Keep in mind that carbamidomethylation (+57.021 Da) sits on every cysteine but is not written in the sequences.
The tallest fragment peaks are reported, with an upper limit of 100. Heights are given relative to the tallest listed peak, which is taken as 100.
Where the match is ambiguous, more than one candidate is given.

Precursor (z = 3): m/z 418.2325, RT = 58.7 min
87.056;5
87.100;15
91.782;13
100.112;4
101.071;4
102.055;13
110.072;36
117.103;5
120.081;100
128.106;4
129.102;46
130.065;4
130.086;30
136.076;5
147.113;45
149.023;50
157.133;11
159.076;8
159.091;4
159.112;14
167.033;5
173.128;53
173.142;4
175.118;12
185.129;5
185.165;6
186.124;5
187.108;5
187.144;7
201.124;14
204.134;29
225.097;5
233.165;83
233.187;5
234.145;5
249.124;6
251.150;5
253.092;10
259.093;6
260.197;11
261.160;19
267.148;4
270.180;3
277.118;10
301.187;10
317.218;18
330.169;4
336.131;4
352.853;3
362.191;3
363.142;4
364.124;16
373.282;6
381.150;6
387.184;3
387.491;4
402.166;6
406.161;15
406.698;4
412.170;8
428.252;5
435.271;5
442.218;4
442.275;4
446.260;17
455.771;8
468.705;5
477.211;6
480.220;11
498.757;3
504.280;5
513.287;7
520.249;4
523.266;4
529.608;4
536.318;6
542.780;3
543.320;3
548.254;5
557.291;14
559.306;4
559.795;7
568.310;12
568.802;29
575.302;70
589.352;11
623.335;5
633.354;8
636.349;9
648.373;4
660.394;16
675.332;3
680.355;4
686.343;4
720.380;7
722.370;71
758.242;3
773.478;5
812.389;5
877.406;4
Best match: VQDHIASELLK - 0.90
Molecular formula: C55H93N15O18 | Monoisotopic mass: 1251.6823 Da | Precursor mass error: -5.3 ppm | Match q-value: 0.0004 | Measured neutral mass: 1251.676 Da | Stretches of unproven order: V1-Q2, S7-E8
Peak annotations: immonium Q 101.071, immonium E 102.055, immonium H 110.072, y1-H2O 129.102, y1-NH3 130.086, y1 147.113, y3^2+ 187.144, y2 260.197, int. SEL 330.169, y3 373.282, int. QDH 381.150, y8^2+ 455.771, b4 480.220, y9-H2O^2+ 504.280, y9^2+ 513.287, y10-H2O^2+ 568.310, y10-NH3^2+ 568.802, y5 589.352, y6 660.394, y7 773.478
Probable co-eluting peptide: LFEELGK [z=2] - y2 204.134, b2 261.160, y3 317.218, y4 446.260, y5 575.302, y6 722.370

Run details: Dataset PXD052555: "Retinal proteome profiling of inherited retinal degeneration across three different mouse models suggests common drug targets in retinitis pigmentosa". The sample was sourced from Mus musculus. Frozen retinas ground in liquid nitrogen, lysed in SDC buffer, reduced with TCEP, alkylated with chloroacetamide, digested with Lys-C and trypsin, desalted on C18; label-free DDA LC-MS/MS on Q Exactive, MaxQuant/MaxLFQ quantification. Experimental condition: material: retina; genotype: Pde6b rd10 homozygous; health: retinitis pigmentosa model; time: postnatal day 38; setting: dark rearing to postnatal day 28, then cyclic light rearing for 9 days; sex: male. Proteins were digested with trypsin. Which instrument and fragmentation? Q Exactive and HCD.